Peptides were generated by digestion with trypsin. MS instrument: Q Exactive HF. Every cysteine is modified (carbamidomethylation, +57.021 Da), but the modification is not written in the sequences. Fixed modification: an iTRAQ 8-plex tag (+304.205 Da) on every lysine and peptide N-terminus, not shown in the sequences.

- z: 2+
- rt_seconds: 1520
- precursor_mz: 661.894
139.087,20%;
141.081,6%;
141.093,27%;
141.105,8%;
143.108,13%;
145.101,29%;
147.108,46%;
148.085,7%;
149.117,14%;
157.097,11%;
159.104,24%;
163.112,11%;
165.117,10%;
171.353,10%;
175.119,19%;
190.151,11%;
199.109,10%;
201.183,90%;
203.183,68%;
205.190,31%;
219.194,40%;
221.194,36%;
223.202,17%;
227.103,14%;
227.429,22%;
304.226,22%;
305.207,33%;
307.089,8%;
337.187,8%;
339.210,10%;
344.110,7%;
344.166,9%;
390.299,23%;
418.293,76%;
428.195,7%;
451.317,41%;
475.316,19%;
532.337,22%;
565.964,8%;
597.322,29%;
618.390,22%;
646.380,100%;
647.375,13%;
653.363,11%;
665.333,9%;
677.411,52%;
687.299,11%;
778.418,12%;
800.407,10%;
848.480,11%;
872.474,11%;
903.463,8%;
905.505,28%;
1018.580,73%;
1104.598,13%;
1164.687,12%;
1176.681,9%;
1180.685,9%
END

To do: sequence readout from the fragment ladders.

For precursor m/z 661.894 and charge 2+: neutral mass 1321.773 Da.

y series (read from the C-terminus; start 19.018, water plus a proton):
y1 451.317: +432.299 = K(+304.21)
y3 677.411: +226.094 = a gap consistent with E + P
y5 848.480: +171.069 = a gap consistent with G + N
The gap from the last y ion to the whole peptide (MH+) is 474.30, which corresponds to a gap consistent with A + V, or G + L/I, after taking off the terminal +304.21

b ions, from the N-terminus, starting at a proton (1.007):
b1 418.293: +417.286 = L/I with the terminal +304.21
b2 475.316: +57.023 = G
b3 532.337: +57.021 = G
b4 646.380: +114.043 = N
b6 872.474: +226.094 = a gap consistent with E + P
Subtract the last b ion from the whole peptide (MH+, less water): 432.30 = K(+304.21)

Sequence with mass gaps: LGGN(226.094 Da)K. L = Leu or Ile.

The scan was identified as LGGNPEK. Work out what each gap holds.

- PE: calculated 226.095, observed 226.094
Peptide mass: 1321.782 Da (calculated).

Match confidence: probable, 95%
Explained peaks:
451.32	y1
677.41	y3
848.48	y5
418.29	b1
475.32	b2
532.34	b3
646.38	b4
872.47	b6
390.30	a1